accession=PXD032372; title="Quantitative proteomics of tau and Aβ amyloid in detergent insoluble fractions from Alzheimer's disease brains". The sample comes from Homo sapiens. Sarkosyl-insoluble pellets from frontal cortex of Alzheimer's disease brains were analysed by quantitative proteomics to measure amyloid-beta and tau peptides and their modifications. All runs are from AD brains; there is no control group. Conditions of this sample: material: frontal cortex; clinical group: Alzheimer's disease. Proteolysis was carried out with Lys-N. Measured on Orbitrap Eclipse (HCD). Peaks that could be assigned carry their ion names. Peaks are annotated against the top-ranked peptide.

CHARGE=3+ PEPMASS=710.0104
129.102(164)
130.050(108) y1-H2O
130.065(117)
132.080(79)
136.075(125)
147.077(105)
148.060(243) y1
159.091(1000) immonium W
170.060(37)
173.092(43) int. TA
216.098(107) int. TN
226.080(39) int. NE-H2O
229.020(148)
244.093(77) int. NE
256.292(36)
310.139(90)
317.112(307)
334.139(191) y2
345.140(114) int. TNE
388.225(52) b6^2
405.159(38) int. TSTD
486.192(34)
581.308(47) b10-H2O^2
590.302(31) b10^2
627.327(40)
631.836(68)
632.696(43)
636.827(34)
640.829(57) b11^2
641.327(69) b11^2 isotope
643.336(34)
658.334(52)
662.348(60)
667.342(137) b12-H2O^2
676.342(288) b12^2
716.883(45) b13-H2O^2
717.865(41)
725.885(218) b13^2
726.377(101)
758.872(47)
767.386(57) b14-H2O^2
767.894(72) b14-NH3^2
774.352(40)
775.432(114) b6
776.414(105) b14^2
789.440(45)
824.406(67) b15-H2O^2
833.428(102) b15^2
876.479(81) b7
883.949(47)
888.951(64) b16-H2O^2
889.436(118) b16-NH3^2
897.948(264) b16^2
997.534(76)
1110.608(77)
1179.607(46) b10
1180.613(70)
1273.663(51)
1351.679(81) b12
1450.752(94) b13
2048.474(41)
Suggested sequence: KRTFLETSTDTAVTNEWE
Confidence: 99%
PTMs: none
Formula: C92H142N24O34
Theoretical neutral mass: 2127.0120 Da
Matched intensity: 65%
Cleavages seen: 10 of 17
Protein: Band 4.1-like protein 3 (EPB41L3, Q9Y2J2)
Organism: Homo sapiens
Neutral mass: 2127.009 Da